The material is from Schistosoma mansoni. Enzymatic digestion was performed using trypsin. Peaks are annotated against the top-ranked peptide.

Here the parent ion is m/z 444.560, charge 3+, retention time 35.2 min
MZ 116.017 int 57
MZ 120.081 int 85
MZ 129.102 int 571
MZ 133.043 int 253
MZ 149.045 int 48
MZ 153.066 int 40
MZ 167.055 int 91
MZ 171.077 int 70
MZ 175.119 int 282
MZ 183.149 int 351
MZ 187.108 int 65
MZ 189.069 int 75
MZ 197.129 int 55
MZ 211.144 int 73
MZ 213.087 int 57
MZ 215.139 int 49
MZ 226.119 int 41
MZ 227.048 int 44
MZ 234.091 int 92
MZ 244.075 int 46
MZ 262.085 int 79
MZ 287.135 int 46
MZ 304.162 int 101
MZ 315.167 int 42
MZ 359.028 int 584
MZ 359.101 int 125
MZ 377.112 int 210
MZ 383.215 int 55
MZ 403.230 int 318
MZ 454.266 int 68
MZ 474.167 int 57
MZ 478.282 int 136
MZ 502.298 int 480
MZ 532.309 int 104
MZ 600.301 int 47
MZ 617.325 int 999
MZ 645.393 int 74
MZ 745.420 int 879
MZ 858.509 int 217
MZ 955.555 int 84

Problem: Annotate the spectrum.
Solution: 617.325 y5, 745.420 y6, 502.298 y4, 183.149 int(PI-CO), 403.230 y3, 175.119 y1, 133.043 a1, 858.509 y7, 377.112 b3, 478.282 y8++, 359.101 b3-H2O, 304.162 y2, 234.091 a2, 955.555 y8, 262.085 b2, 211.144 int(PI), 454.266 int(DPIK), 213.087 int(DP), 474.167 b4, 600.301 y5-NH3, 287.135 y2-NH3, 244.075 b2-H2O

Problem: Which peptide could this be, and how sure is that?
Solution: C(cam)TDPIKDVVER
Conf.: firm